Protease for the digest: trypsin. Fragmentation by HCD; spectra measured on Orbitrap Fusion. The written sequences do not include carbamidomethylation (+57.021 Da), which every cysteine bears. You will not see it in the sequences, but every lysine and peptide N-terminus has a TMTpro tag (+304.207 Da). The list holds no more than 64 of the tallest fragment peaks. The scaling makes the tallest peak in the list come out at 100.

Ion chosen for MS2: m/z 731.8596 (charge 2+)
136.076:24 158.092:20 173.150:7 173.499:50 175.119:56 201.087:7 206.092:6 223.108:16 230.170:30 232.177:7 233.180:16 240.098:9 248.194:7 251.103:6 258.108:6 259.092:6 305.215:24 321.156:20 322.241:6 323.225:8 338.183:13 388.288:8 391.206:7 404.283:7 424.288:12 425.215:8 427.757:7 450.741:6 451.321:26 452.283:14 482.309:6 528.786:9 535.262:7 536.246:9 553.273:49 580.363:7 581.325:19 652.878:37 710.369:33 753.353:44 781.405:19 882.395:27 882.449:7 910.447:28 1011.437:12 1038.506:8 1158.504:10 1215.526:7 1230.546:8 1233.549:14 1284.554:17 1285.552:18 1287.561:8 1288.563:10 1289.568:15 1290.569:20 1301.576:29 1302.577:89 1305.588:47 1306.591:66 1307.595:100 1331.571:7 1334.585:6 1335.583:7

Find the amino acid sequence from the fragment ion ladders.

From precursor m/z 731.8596 and charge 2+, the neutral mass comes to 1461.705 Da.

Beginning at water plus a proton (19.018), read the y ions from the C-terminus:
y1 175.119: +156.101 = R
y2 338.183: +163.064 = Y
y3 425.215: +87.032 = S
y4 553.273: +128.058 = Q
y6 753.353: +200.080 = a gap consistent with A + E
y7 882.395: +129.042 = E
y8 1011.437: +129.042 = E
Delta (MH+ - last y): 451.27 = F with the terminal +304.21

b-ion ladder, read starting at the N-terminus, from a single proton (1.007):
b1 452.283: +451.276 = F with the terminal +304.21
b2 581.325: +129.042 = E
b3 710.369: +129.044 = E
b4 781.405: +71.036 = A
b5 910.447: +129.042 = E
b6 1038.506: +128.059 = Q
Going from the last b ion to the whole peptide (MH+ minus water): 406.20 = a gap of unknown composition

Match = FEEAEQSYR, mass (calc.) = 1461.706 Da.

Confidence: very high
Identified fragments:
  136.08 imm. Y
  158.09 y1-NH3
  175.12 y1
  305.22 intact tag
  321.16 y2-NH3
  338.18 y2
  424.29 a1
  425.22 y3
  452.28 b1
  535.26 y4-H2O
  536.25 y4-NH3
  553.27 y4
  581.33 b2
  710.37 b3
  753.35 y6
  781.41 b4
  882.40 y7
  882.45 a5
  910.45 b5
  1011.44 y8
  1038.51 b6